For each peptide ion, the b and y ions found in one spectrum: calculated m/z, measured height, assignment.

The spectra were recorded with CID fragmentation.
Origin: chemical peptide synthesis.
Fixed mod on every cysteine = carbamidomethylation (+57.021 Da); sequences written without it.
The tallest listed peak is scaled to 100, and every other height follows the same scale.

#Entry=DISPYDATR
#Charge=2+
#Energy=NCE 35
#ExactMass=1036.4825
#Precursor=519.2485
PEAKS
MZ 175.1190 INT 1 [y1]
MZ 229.1183 INT 31 [b2]
MZ 276.1666 INT 1 [y2]
MZ 313.1506 INT 1 [y5 2+]
MZ 316.1503 INT 27 [b3]
MZ 347.2037 INT 2 [y3]
MZ 361.6770 INT 18 [y6 2+]
MZ 405.1931 INT 65 [y7 2+]
MZ 413.2031 INT 1 [b4]
MZ 462.2307 INT 3 [y4]
MZ 576.2664 INT 1 [b5]
MZ 625.2940 INT 2 [y5]
MZ 691.2933 INT 1 [b6]
MZ 722.3468 INT 63 [y6]
MZ 762.3304 INT 1 [b7]
MZ 809.3788 INT 100 [y7]
MZ 863.3781 INT 1 [b8]

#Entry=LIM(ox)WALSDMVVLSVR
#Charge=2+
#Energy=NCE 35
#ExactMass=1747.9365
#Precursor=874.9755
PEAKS
MZ 274.1874 INT 6 [y2]
MZ 361.2194 INT 56 [y3]
MZ 374.2108 INT 16 [b3]
MZ 402.2440 INT 3 [y7 2+]
MZ 474.3035 INT 55 [y4]
MZ 503.2735 INT 3 [y9 2+]
MZ 560.2901 INT 8 [b4]
MZ 573.3719 INT 59 [y5]
MZ 595.3341 INT 3 [y11 2+]
MZ 631.3272 INT 38 [b5]
MZ 672.4403 INT 29 [y6]
MZ 688.3738 INT 4 [y12 2+]
MZ 744.4113 INT 55 [b6]
MZ 761.8915 INT 54 [y13 2+]
MZ 803.4808 INT 25 [y7]
MZ 818.4335 INT 10 [y14 2+]
MZ 831.4433 INT 29 [b7]
MZ 918.5077 INT 42 [y8]
MZ 946.4703 INT 12 [b8]
MZ 1005.5397 INT 100 [y9]
MZ 1077.5107 INT 20 [b9]
MZ 1118.6238 INT 81 [y10]
MZ 1176.5792 INT 45 [b10]
MZ 1189.6609 INT 34 [y11]
MZ 1275.6476 INT 57 [b11]
MZ 1375.7402 INT 32 [y12]
MZ 1388.7317 INT 69 [b12]
MZ 1475.7637 INT 13 [b13]
MZ 1522.7756 INT 2 [y13]
MZ 1574.8320 INT 3 [b14]

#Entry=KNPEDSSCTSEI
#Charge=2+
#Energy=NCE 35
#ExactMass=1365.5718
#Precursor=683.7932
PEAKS
MZ 243.1452 INT 17 [b2]
MZ 261.1445 INT 5 [y2]
MZ 336.1534 INT 1 [b6 2+]
MZ 340.1979 INT 1 [b3]
MZ 348.1765 INT 7 [y3]
MZ 379.6694 INT 1 [b7 2+]
MZ 449.2242 INT 8 [y4]
MZ 469.2405 INT 15 [b4]
MZ 510.2086 INT 5 [b9 2+]
MZ 553.7245 INT 9 [b10 2+]
MZ 584.2675 INT 25 [b5]
MZ 609.2549 INT 92 [y5]
MZ 618.2458 INT 100 [b11 2+]
MZ 671.2995 INT 15 [b6]
MZ 696.2869 INT 5 [y6]
MZ 758.3315 INT 16 [b7]
MZ 783.3189 INT 17 [y7]
MZ 898.3458 INT 11 [y8]
MZ 918.3622 INT 22 [b8]
MZ 1019.4099 INT 35 [b9]
MZ 1027.3884 INT 1 [y9]
MZ 1106.4419 INT 38 [b10]
MZ 1124.4412 INT 41 [y10]
MZ 1235.4845 INT 14 [b11]
MZ 1238.4841 INT 1 [y11]

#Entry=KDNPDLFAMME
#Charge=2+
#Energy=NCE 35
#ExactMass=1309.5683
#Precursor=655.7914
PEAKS
MZ 244.1292 INT 1 [b2]
MZ 279.1009 INT 47 [y2]
MZ 342.1716 INT 1 [b6 2+]
MZ 358.1721 INT 5 [b3]
MZ 410.1414 INT 19 [y3]
MZ 415.7058 INT 1 [b7 2+]
MZ 451.2243 INT 3 [b8 2+]
MZ 455.2249 INT 1 [b4]
MZ 481.1785 INT 41 [y4]
MZ 516.7446 INT 23 [b9 2+]
MZ 570.2518 INT 7 [b5]
MZ 582.2648 INT 90 [b10 2+]
MZ 628.2469 INT 41 [y5]
MZ 683.3359 INT 47 [b6]
MZ 741.3310 INT 6 [y6]
MZ 830.4043 INT 78 [b7]
MZ 856.3579 INT 1 [y7]
MZ 901.4414 INT 45 [b8]
MZ 953.4107 INT 11 [y8]
MZ 1032.4819 INT 100 [b9]
MZ 1067.4536 INT 2 [y9]
MZ 1163.5223 INT 36 [b10]
MZ 1182.4806 INT 1 [y10]

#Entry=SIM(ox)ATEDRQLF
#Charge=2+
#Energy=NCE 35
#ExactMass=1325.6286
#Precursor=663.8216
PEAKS
MZ 201.1234 INT 1 [b2]
MZ 279.1703 INT 6 [y2]
MZ 348.1588 INT 5 [b3]
MZ 404.2034 INT 1 [y6 2+]
MZ 407.2289 INT 1 [y3]
MZ 419.1959 INT 3 [b4]
MZ 460.7108 INT 2 [b8 2+]
MZ 490.2458 INT 1 [y8 2+]
MZ 520.2436 INT 3 [b5]
MZ 524.7401 INT 30 [b9 2+]
MZ 563.7635 INT 45 [y9 2+]
MZ 581.2820 INT 100 [b10 2+]
MZ 620.3055 INT 1 [y10 2+]
MZ 649.2861 INT 2 [b6]
MZ 678.3569 INT 10 [y5]
MZ 764.3131 INT 2 [b7]
MZ 807.3995 INT 11 [y6]
MZ 908.4472 INT 9 [y7]
MZ 920.4142 INT 5 [b8]
MZ 979.4843 INT 13 [y8]
MZ 1048.4728 INT 19 [b9]
MZ 1126.5198 INT 5 [y9]
MZ 1161.5569 INT 5 [b10]

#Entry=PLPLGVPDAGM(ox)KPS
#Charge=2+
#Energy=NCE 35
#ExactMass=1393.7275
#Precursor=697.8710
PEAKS
MZ 203.1026 INT 1 [y2]
MZ 211.1441 INT 2 [b2]
MZ 308.1969 INT 1 [b3]
MZ 331.1976 INT 1 [y3]
MZ 361.1629 INT 1 [y7 2+]
MZ 409.6893 INT 1 [y8 2+]
MZ 421.2809 INT 3 [b4]
MZ 459.2235 INT 1 [y9 2+]
MZ 478.2330 INT 3 [y4]
MZ 478.3024 INT 3 [b5]
MZ 535.2545 INT 1 [y5]
MZ 544.2762 INT 1 [y11 2+]
MZ 577.3708 INT 22 [b6]
MZ 592.8026 INT 100 [y12 2+]
MZ 606.2916 INT 6 [y6]
MZ 645.3497 INT 1 [b13 2+]
MZ 649.3447 INT 2 [y13 2+]
MZ 674.4236 INT 1 [b7]
MZ 721.3185 INT 1 [y7]
MZ 789.4505 INT 3 [b8]
MZ 818.3713 INT 45 [y8]
MZ 860.4876 INT 1 [b9]
MZ 917.4397 INT 3 [y9]
MZ 917.5091 INT 3 [b10]
MZ 974.4612 INT 9 [y10]
MZ 1064.5444 INT 2 [b11]
MZ 1087.5452 INT 1 [y11]
MZ 1184.5980 INT 11 [y12]
MZ 1192.6394 INT 3 [b12]
MZ 1297.6820 INT 1 [y13]

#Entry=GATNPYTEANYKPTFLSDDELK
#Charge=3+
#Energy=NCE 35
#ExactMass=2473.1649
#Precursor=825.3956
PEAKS
MZ 260.1969 INT 1 [y2]
MZ 310.1503 INT 1 [y5 2+]
MZ 344.1565 INT 2 [b4]
MZ 389.2395 INT 1 [y3]
MZ 410.2083 INT 1 [y7 2+]
MZ 441.2092 INT 1 [b5]
MZ 483.7426 INT 1 [y8 2+]
MZ 504.2664 INT 1 [y4]
MZ 534.2664 INT 1 [y9 2+]
MZ 582.7928 INT 7 [y10 2+]
MZ 604.2725 INT 1 [b6]
MZ 619.2933 INT 1 [y5]
MZ 646.8403 INT 6 [y11 2+]
MZ 655.8042 INT 1 [b12 2+]
MZ 704.3306 INT 1 [b13 2+]
MZ 705.3203 INT 4 [b7]
MZ 706.3254 INT 4 [y6]
MZ 728.3719 INT 3 [y12 2+]
MZ 785.3934 INT 5 [y13 2+]
MZ 819.4094 INT 1 [y7]
MZ 834.3629 INT 1 [b8]
MZ 884.9307 INT 1 [b16 2+]
MZ 885.4332 INT 8 [y15 2+]
MZ 905.4000 INT 1 [b9]
MZ 928.4467 INT 1 [b17 2+]
MZ 935.9571 INT 10 [y16 2+]
MZ 966.4778 INT 2 [y8]
MZ 1017.4888 INT 8 [y17 2+]
MZ 1019.4429 INT 1 [b10]
MZ 1043.4736 INT 1 [b19 2+]
MZ 1066.0151 INT 100 [y18 2+]
MZ 1107.9949 INT 1 [b20 2+]
MZ 1123.0366 INT 12 [y19 2+]
MZ 1164.5370 INT 11 [b21 2+]
MZ 1164.5782 INT 11 [y10]
MZ 1173.5604 INT 3 [y20 2+]
MZ 1182.5062 INT 2 [b11]
MZ 1292.6732 INT 1 [y11]
MZ 1310.6012 INT 1 [b12]
MZ 1407.6539 INT 1 [b13]
MZ 1455.7366 INT 1 [y12]
MZ 1569.7795 INT 1 [y13]
MZ 1640.8167 INT 1 [y14]
MZ 1769.8593 INT 1 [y15]
MZ 1855.8861 INT 1 [b17]

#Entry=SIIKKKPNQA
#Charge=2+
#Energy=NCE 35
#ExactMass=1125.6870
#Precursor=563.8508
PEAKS
MZ 201.1234 INT 17 [b2]
MZ 218.1135 INT 2 [y2]
MZ 279.1557 INT 1 [y5 2+]
MZ 285.7023 INT 1 [b5 2+]
MZ 314.2074 INT 6 [b3]
MZ 332.1565 INT 2 [y3]
MZ 398.2762 INT 5 [b7 2+]
MZ 407.2507 INT 14 [y7 2+]
MZ 429.2092 INT 18 [y4]
MZ 442.3024 INT 10 [b4]
MZ 455.2976 INT 13 [b8 2+]
MZ 463.7927 INT 61 [y8 2+]
MZ 519.3269 INT 100 [b9 2+]
MZ 520.3348 INT 15 [y9 2+]
MZ 557.3042 INT 13 [y5]
MZ 570.3973 INT 4 [b5]
MZ 685.3992 INT 31 [y6]
MZ 698.4923 INT 11 [b6]
MZ 795.5451 INT 3 [b7]
MZ 813.4941 INT 20 [y7]
MZ 909.5880 INT 9 [b8]
MZ 926.5782 INT 14 [y8]